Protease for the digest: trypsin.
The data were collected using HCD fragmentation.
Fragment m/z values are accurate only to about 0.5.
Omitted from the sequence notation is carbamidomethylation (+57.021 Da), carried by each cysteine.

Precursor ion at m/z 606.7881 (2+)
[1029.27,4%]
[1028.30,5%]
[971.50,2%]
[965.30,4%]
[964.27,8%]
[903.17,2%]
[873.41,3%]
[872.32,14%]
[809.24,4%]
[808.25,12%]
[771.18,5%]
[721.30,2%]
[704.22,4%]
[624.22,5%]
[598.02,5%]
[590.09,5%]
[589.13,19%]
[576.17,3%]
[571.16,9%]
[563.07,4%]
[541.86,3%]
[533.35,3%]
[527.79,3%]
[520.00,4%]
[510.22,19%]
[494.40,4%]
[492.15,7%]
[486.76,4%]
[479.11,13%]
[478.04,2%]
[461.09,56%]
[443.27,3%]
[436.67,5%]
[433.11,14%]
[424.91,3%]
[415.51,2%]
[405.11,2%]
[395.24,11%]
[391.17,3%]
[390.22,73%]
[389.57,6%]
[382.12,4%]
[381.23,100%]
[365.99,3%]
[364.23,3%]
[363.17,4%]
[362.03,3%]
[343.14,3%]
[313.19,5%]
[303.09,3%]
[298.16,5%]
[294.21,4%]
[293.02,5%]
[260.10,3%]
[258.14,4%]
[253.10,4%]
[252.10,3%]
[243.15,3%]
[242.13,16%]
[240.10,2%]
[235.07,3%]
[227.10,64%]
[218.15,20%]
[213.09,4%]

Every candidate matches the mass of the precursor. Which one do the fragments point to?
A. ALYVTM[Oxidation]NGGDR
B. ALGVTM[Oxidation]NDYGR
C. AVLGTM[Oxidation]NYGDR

Choice B, ALGVTM[Oxidation]NDYGR.

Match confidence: confident, 99%
Annotation:
* 395.24 = y3
* 510.22 = y4
* 624.22 = y5
* 771.18 = y6
* 872.32 = y7
* 971.50 = y8
* 1028.30 = y9
* 242.13 = b3
* 589.13 = b6
* 492.15 = y4-H2O
* 964.27 = b9-NH3
* 313.19 = a4
* 571.16 = b6-H2O or y10 2+
* 590.09 = b6 iso1
* 873.41 = y7 iso1
* 965.30 = b9-NH3 iso1